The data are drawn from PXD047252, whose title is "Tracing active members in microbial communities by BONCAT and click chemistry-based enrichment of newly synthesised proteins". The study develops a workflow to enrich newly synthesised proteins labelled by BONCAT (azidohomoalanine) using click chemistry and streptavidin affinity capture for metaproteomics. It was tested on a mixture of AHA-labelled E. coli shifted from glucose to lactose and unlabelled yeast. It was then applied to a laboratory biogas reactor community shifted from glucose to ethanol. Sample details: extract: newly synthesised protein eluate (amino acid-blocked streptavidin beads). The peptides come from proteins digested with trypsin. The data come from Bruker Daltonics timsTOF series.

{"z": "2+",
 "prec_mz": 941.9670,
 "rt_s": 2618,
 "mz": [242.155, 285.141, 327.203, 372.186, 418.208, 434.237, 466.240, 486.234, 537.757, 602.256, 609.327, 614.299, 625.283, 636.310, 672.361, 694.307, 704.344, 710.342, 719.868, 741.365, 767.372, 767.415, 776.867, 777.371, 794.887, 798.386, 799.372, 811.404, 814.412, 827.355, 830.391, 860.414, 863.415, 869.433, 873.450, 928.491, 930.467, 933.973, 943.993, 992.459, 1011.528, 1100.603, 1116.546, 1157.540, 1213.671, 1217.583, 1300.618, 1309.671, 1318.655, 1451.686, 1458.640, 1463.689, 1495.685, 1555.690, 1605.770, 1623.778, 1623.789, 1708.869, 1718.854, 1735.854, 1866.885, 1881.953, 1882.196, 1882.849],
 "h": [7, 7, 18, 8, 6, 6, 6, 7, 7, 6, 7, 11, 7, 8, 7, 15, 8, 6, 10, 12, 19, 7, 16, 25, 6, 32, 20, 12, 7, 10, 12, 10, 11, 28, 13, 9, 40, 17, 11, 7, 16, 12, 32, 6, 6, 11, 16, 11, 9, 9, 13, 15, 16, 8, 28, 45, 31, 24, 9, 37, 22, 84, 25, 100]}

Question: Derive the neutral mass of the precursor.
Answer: (m/z − 1.00728) × 2 = 1881.919 Da.

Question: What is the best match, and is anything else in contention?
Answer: KQDPSGAFVWTTYAALQ - 0.99

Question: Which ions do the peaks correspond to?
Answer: {"372.186": "b3", "741.365": "b13^2", "776.867": "b14^2", "777.371": "b14^2+i", "860.414": "b16-NH3^2", "930.467": "b9", "1116.546": "b10", "1217.583": "b11", "1300.618": "b12-H2O", "1309.671": "y12-H2O", "1318.655": "b12", "1463.689": "b13-H2O", "1605.770": "b15-H2O", "1623.778": "b15", "1718.854": "b16-H2O"}

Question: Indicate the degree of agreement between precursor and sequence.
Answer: The calculated m/z is 941.9703, so the error is -3.5 ppm.

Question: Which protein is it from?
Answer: Leu/Ile/Val-binding protein (livJ, P0AD98, Escherichia coli), residues 292 to 308 (shared; other genes: 1).

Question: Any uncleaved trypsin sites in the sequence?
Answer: Yes: after K1 (1 in all).